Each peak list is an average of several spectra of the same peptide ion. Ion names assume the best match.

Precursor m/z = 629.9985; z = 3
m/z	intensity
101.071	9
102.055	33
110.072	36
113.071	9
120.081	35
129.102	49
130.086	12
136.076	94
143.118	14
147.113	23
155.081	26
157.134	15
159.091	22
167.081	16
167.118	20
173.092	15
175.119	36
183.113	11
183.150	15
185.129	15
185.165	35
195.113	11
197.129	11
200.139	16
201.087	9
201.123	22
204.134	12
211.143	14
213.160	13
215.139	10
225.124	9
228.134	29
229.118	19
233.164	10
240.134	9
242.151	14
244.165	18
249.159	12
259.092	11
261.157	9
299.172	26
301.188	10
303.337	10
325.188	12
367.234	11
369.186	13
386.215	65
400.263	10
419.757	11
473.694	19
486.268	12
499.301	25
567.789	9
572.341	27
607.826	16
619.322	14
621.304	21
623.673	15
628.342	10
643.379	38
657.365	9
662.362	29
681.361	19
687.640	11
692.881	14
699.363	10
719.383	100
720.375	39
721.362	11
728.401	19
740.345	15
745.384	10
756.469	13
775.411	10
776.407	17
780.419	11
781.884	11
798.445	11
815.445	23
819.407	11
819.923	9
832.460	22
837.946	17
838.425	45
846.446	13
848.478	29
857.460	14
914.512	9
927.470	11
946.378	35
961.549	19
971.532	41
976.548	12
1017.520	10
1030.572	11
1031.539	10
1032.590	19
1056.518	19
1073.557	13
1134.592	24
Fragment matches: 175.12: y1+; 386.22: y3+; 499.30: y4+; 662.36: y5+; 719.38: y6+; 832.46: y7+; 628.34: b5+; 699.36: b6+; 798.45: b7+; 927.47: b8+; 1056.52: b9+; 857.46: b15++; 369.19: y3-NH3+; 815.45: y7-NH3+; 1073.56: y9-NH3+; 240.13: b2-H2O+; 681.36: b6-H2O+; 780.42: b7-H2O+; 102.06: a1+; 299.17: int QAV; 325.19: int IPN; 101.07: imm(Q); 136.08: imm(Y); 720.38: y6+ M+1
Shortlist:
#1 EKIEQAVEELGYIPNR (prob. 99%)
Modifications: none; Formula: C83H134N22O28; Intensity explained: 33%; Order not fixed by the main ion series: E1-Q5, P14-N15

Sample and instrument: Sample: Escherichia coli. Ion dissociation was performed by HCD.